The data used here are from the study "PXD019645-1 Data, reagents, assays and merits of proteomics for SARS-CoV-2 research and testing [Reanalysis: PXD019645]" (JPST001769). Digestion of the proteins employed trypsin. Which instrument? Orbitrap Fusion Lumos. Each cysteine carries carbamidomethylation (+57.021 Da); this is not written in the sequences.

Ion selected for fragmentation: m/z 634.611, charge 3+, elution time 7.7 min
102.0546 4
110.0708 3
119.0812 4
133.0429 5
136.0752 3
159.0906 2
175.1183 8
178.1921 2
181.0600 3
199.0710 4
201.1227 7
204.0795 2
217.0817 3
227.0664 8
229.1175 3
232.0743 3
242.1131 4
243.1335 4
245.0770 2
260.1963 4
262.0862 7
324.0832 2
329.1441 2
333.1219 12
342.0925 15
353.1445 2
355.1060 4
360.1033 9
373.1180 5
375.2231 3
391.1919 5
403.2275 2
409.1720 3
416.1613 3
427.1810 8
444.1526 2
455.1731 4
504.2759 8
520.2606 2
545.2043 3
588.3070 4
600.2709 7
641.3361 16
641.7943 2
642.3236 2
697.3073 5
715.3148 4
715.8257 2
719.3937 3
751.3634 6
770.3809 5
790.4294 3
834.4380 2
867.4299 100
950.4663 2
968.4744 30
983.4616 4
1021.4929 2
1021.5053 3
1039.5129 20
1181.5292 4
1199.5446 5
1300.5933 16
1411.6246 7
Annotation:
175.1183,y1 +R
391.1919,y3 +TD
504.2759,y4 +L
641.3361,y5 +H
770.3809,y6 +E
867.4299,y7 +P
968.4744,y8 +T
1039.5129,y9 +A
520.2606,y9^2
1199.5446,y10 +C
600.2709,y10^2
1300.5933,y11 +T
715.3148,y12^2 +E
245.0770,b2 +ED
360.1033,b3 +D
950.4663,y8-H2O
1021.5053,y9-H2O
1181.5292,y10-H2O
641.7943,y11-H2O^2
1411.6246,y12-H2O
227.0664,b2-H2O
342.0925,b3-H2O
455.1731,b4-H2O
102.0546,a1
217.0817,a2
201.1227,internal DL-CO
204.0795,internal CA-CO
229.1175,internal DL
232.0743,internal CA
243.1335,internal LE
262.0862,internal TC
333.1219,internal TCA
110.0708,immonium H
133.0429,immonium C(cam)
Best candidate: EDDLETCATPEHLTDR (0.99)
Modified residues: only the fixed ones | Elemental formula: C76H120N22O33S | Calculated monoisotopic mass: 1900.8109 Da | Explained intensity: 77% | Bonds covered: 13 of 15 | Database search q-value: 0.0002 | Observed mass: 1900.811 Da